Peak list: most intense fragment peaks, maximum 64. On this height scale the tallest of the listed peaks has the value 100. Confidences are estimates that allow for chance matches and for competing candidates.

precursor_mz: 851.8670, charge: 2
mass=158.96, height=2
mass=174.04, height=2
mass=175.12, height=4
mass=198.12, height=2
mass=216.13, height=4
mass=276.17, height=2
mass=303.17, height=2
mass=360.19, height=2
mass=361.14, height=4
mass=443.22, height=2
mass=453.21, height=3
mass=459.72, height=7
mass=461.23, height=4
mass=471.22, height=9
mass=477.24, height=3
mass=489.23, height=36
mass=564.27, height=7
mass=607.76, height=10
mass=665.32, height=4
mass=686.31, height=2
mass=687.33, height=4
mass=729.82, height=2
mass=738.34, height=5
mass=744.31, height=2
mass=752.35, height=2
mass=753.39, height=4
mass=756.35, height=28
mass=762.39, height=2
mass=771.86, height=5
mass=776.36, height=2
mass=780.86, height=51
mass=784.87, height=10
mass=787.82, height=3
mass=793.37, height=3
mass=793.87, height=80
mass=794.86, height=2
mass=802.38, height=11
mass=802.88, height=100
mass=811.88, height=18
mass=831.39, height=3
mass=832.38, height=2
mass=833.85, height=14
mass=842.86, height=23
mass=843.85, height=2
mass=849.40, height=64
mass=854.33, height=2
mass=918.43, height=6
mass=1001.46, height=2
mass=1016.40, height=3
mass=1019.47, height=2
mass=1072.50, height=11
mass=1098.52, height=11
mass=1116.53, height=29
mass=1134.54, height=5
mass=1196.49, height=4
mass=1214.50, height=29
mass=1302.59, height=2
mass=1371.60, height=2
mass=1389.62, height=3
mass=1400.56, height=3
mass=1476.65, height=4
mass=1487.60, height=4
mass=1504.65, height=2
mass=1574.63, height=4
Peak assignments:
175.12  y1 +R
276.17  y2 +T
477.24  y4 +SN
564.27  y5 +S
665.32  y6 +T
752.35  y7 +S
849.40  y8 +P
1016.40  y9 +S[+79.9663]
1214.50  y11 +PT
607.76  y11(2+)
1400.56  y13 +GE
1487.60  y14 +S
744.31  y14(2+)
1574.63  y15 +S
787.82  y15(2+)
216.13  b2 +KS
303.17  b3 +S
360.19  b4 +G
489.23  b5 +E
687.33  b7 +PT
854.33  b8 +S[+79.9663]
831.39  y8-H2O
832.38  y8-NH3
918.43  y9-H3PO4
459.72  y9-H3PO4(2+)
1019.47  y10-H3PO4
1116.53  y11-H3PO4
1196.49  y11-H2O
1302.59  y13-H3PO4
1389.62  y14-H3PO4
1476.65  y15-H3PO4
198.12  b2-H2O
471.22  b5-H2O
756.35  b8-H3PO4
461.23  a5
802.88  p-H3PO4(2+)
842.86  p-H2O(2+)
361.14  SSGE internal
Top candidate: KSSGEPTS[+79.9663]PSTSSNTR, secure, 99%
Modified residues: phosphorylation on S8
Explained intensity: 63%
Neutral mass: 1701.719 Da
Order not shown by the fragments: P6-T7, S13-N14

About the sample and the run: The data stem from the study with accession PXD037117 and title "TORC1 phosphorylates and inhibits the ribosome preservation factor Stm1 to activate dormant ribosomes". The study covers Saccharomyces cerevisiae and Homo sapiens. The sample: extract: phosphopeptides (Fe(III)-IMAC enrichment). The spectra were recorded on Orbitrap Fusion Lumos.